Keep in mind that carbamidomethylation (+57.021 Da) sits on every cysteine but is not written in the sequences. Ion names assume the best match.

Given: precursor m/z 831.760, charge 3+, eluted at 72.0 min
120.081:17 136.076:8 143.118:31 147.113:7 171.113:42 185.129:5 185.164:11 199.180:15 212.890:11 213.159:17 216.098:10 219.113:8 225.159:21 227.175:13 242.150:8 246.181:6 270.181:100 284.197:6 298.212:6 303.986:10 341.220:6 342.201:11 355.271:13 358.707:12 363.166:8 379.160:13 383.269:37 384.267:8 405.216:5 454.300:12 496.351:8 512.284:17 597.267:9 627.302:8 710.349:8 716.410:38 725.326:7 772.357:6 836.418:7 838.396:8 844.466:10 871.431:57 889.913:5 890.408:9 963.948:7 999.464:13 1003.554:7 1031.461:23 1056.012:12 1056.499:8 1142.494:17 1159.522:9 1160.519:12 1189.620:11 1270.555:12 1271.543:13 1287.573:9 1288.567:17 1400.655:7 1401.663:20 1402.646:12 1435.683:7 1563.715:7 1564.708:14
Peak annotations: {"147.113": "y1+", "246.181": "y2+", "512.284": "y4+", "627.302": "y5+", "871.431": "y7+", "1031.461": "y8+", "1159.522": "y9+", "1288.567": "y10+", "1401.663": "y11+", "1564.708": "y12+", "890.408": "y14++", "963.948": "y15++", "999.464": "y16++", "1056.012": "y17++", "171.113": "b2+", "270.181": "b3+", "383.269": "b4+", "496.351": "b5+", "1142.494": "y9-NH3+", "1270.555": "y10-H2O+", "1271.543": "y10-NH3+", "143.118": "a2+", "355.271": "a4+", "185.129": "int IA", "185.164": "int LV-CO", "199.180": "int LI-CO", "213.159": "int LV", "216.098": "int SQ", "219.113": "int AF", "227.175": "int LI", "298.212": "int LIA", "363.166": "int FSQ", "379.160": "int SQY", "405.216": "int QYL", "725.326": "int PFDEHV", "120.081": "Imm-F", "136.076": "Imm-Y", "1160.519": "y9+ M+1"}
Putative peptide: GLVLIAFSQYLQ[+0.9840]QCPFDEHVK (0.55); GLVLIAFSQYLQQ[+0.9840]CPFDEHVK (0.40)
Neutral mass: 2492.258 Da

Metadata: The sample was taken from Homo sapiens. Sample conditions: strain: RD cell line; EV-A71 strain H; material: cells; medium: DMEM with 2% FBS; treatment: EV-A71 infection + Pien Tze Huang; dose: 20 µg/mL Pien Tze Huang; MOI 0.01; time: 24 h. For digestion, trypsin was used. Instrument: Q Exactive HF; fragmentation: HCD.